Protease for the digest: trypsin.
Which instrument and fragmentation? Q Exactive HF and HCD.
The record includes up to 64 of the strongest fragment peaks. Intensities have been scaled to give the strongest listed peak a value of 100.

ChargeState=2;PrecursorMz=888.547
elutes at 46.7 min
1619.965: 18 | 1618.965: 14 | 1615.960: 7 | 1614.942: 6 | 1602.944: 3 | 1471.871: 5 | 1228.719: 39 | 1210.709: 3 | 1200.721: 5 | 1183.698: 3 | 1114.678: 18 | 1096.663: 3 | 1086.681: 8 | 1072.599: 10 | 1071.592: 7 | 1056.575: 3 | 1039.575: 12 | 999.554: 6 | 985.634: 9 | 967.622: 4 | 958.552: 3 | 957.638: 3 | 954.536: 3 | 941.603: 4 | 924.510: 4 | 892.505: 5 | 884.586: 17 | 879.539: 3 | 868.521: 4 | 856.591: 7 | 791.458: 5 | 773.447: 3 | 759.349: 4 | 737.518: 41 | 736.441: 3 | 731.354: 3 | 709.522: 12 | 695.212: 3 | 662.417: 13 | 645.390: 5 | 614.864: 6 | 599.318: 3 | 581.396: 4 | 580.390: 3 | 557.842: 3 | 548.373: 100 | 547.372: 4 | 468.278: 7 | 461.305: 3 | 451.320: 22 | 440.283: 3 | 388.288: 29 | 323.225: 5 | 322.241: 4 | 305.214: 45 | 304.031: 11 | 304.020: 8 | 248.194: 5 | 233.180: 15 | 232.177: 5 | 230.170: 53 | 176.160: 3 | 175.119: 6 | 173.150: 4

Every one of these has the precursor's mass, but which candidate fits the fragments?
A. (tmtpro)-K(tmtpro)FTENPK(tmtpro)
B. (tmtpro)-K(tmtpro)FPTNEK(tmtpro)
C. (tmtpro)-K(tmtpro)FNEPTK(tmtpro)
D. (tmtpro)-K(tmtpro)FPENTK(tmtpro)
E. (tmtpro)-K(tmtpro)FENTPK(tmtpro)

Result: A, (tmtpro)-K(tmtpro)FTENPK(tmtpro). The number of matched b and y ions is 13 for A, 5 for B, 5 for C, 5 for D and 8 for E.

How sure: 99%
Identified fragments: y1 = 451.320, y2 = 548.373, y3 = 662.417, y4 = 791.458, y5 = 892.505, y6 = 1039.575, b1 = 737.518, b2 = 884.586, b3 = 985.634, b4 = 1114.678, b4++ = 557.842, b5 = 1228.719, b5++ = 614.864, y3-NH3 = 645.390, y4-H2O = 773.447, b3-H2O = 967.622, b4-H2O = 1096.663, b5-H2O = 1210.709, a1 = 709.522, a2 = 856.591, a3 = 957.638, a4 = 1086.681, a5 = 1200.721, parent-H2O++ = 879.539, whole tag = 305.214